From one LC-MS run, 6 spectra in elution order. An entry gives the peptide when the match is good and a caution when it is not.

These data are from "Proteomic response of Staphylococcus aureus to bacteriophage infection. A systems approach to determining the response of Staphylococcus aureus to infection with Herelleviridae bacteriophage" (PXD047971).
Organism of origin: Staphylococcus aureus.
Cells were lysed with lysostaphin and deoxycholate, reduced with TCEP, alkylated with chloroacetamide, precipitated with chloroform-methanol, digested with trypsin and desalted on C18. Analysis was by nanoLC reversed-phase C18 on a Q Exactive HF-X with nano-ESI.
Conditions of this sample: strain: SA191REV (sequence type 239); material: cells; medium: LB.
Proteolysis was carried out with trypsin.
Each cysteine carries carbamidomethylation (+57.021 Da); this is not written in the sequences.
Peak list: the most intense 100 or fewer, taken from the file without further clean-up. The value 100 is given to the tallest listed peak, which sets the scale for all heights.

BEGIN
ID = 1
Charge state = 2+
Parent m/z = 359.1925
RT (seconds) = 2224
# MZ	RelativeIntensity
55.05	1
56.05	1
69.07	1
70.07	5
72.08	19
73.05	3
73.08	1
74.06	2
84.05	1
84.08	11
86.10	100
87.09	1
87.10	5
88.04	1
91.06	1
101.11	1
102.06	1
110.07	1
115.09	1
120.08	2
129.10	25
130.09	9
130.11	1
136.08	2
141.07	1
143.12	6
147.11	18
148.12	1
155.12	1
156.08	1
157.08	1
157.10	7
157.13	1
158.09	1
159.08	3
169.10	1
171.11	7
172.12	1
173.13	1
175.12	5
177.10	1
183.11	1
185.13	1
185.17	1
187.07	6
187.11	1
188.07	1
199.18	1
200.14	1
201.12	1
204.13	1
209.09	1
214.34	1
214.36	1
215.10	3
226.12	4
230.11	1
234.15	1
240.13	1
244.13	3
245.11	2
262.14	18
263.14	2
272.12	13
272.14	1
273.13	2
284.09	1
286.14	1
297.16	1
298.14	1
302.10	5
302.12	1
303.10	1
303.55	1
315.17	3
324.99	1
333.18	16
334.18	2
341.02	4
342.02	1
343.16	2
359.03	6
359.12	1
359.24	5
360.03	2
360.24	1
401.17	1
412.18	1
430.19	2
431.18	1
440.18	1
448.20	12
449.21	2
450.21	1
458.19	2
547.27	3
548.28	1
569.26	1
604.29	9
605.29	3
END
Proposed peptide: LGVDADK
How sure: good
Alternative assignments: -
Matched peaks: 72.08 -> V immonium, 73.08 -> V immonium M+1, 84.08 -> K-NH3 immonium, 86.10 -> L/I immonium, 87.10 -> L/I immonium M+1, 88.04 -> D immonium, 101.11 -> K immonium, 129.10 -> y1-H2O, 130.09 -> y1-NH3, 130.11 -> y1-H2O M+1, 143.12 -> a2, 147.11 -> y1, 148.12 -> y1 M+1, 157.10 -> int. GV, 159.08 -> int. DA-CO, 171.11 -> b2, 172.12 -> b2 M+1, 187.07 -> int. DA, 187.11 -> int. VD-CO, 188.07 -> int. DA M+1, 215.10 -> int. VD, 244.13 -> y2-H2O, 245.11 -> y2-NH3, 262.14 -> y2, 263.14 -> y2 M+1, 272.12 -> int. GVD, 273.13 -> int. GVD M+1, 286.14 -> int. VDA, 302.10 -> int. DAD, 303.10 -> int. DAD M+1, 315.17 -> y3-H2O, 333.18 -> y3, 334.18 -> y3 M+1, 343.16 -> int. GVDA, 401.17 -> int. VDAD, 430.19 -> y4-H2O, 431.18 -> y4-NH3, 448.20 -> y4, 449.21 -> y4 M+1, 450.21 -> y4 M+2, 547.27 -> y5, 548.28 -> y5 M+1, 604.29 -> y6, 605.29 -> y6 M+1

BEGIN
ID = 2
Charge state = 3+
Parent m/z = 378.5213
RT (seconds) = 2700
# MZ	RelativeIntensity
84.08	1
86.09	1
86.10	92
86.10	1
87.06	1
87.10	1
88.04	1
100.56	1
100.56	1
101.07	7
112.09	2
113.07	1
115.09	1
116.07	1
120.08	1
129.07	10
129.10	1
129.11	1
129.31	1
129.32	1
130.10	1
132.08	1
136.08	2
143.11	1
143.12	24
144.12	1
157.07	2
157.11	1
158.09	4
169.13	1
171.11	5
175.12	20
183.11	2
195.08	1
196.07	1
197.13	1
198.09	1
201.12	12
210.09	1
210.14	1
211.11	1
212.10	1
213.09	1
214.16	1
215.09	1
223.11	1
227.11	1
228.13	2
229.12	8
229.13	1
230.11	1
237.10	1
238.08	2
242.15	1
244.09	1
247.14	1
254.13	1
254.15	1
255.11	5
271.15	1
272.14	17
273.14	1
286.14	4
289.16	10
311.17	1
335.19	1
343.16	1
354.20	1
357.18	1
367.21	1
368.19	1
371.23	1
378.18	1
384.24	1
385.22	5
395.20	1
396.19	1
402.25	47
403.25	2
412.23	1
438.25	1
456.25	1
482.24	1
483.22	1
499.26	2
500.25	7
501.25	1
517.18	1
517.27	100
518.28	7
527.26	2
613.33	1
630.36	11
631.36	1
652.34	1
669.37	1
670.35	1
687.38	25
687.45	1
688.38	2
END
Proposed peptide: GLGRDADHHR
How sure: tentative
Alternative assignments: -
Matched peaks: 86.10 -> L/I immonium, 87.10 -> L/I immonium M+1, 88.04 -> D immonium, 112.09 -> R-NH3 immonium, 129.11 -> R immonium, 143.12 -> a2, 144.12 -> a2 M+1, 157.11 -> y1-H2O, 158.09 -> y1-NH3, 171.11 -> b2, 175.12 -> y1, 228.13 -> b3, 367.21 -> b4-NH3, 384.24 -> b4, 499.26 -> b5

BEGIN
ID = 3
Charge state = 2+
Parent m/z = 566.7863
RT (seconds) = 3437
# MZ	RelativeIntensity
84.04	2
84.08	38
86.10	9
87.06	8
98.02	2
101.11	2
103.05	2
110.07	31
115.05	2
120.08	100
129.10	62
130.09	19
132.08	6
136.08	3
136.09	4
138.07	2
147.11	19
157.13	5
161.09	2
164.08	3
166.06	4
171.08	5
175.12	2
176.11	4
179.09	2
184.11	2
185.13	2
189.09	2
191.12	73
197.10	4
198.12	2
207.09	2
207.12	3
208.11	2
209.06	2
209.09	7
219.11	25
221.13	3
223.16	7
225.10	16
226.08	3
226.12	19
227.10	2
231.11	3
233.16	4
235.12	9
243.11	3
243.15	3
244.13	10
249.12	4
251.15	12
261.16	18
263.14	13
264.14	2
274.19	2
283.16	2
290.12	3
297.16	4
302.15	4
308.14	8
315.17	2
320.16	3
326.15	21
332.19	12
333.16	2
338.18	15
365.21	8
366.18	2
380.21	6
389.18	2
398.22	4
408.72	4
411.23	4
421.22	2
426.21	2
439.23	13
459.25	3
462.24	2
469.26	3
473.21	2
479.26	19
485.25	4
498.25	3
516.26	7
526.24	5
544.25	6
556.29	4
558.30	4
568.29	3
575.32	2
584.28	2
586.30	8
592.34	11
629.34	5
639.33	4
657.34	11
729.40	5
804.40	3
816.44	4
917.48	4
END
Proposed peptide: no peptide assigned

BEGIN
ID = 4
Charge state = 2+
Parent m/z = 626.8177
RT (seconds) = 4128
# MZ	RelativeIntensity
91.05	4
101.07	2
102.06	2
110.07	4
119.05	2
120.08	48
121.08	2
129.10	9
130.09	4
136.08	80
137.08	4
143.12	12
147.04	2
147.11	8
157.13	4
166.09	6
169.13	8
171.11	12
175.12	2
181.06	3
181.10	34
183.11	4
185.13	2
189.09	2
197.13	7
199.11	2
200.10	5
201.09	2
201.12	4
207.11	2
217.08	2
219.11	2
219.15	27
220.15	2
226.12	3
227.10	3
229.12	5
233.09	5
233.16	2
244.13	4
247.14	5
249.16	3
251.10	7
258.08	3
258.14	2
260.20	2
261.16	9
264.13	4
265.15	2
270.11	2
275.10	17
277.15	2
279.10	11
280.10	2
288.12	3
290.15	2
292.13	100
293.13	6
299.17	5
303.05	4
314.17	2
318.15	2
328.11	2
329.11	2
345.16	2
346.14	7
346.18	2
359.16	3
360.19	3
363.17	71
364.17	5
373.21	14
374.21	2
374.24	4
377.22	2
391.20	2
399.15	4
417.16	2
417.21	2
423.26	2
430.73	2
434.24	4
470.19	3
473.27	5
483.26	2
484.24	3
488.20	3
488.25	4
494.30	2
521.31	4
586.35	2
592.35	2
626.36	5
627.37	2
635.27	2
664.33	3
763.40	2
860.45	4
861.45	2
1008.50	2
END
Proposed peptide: unknown

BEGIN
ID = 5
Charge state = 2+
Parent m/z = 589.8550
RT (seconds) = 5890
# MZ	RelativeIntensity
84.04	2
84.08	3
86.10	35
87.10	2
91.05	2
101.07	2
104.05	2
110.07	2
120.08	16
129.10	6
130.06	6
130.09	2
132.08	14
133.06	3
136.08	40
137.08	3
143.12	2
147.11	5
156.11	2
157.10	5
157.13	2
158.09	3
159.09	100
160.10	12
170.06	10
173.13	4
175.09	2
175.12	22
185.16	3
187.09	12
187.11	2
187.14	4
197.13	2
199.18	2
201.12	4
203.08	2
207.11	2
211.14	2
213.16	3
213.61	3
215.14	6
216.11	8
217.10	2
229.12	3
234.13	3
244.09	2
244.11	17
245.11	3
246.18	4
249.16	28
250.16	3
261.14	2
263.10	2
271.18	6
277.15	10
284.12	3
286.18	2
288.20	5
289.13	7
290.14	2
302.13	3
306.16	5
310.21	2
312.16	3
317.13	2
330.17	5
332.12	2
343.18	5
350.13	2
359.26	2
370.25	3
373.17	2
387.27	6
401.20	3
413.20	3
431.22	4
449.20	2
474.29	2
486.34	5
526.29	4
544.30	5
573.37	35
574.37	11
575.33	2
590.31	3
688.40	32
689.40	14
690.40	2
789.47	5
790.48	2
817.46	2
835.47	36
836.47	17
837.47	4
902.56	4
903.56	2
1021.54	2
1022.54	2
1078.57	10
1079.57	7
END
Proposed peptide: unassigned
Some peaks fit a peptide that may have been co-isolated: VGWFDSVVLR (2+, m/z 589.32): 157.10 -> b2, 175.12 -> y1, 288.20 -> y2, 343.18 -> b3, 387.27 -> y3, 486.34 -> y4, 573.37 -> y5, 688.40 -> y6, 835.47 -> y7, 1021.54 -> y8, 1078.57 -> y9

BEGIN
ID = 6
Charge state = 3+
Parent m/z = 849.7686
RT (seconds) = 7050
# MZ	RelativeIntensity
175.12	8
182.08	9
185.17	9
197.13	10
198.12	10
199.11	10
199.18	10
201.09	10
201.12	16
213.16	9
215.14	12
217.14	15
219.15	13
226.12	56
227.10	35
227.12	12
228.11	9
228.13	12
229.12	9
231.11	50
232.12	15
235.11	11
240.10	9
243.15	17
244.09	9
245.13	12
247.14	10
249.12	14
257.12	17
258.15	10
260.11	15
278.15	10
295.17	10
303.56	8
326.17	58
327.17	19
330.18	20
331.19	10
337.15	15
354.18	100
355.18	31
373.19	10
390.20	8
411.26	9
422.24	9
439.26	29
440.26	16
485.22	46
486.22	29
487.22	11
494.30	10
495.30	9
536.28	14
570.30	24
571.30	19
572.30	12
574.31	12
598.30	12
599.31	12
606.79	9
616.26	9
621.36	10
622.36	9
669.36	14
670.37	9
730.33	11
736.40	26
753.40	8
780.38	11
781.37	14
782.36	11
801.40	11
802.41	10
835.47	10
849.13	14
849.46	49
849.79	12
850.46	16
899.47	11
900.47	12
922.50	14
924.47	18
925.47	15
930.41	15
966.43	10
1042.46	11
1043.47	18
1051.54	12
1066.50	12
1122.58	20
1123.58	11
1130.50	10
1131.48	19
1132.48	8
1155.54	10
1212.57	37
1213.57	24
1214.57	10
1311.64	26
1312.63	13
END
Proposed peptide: none found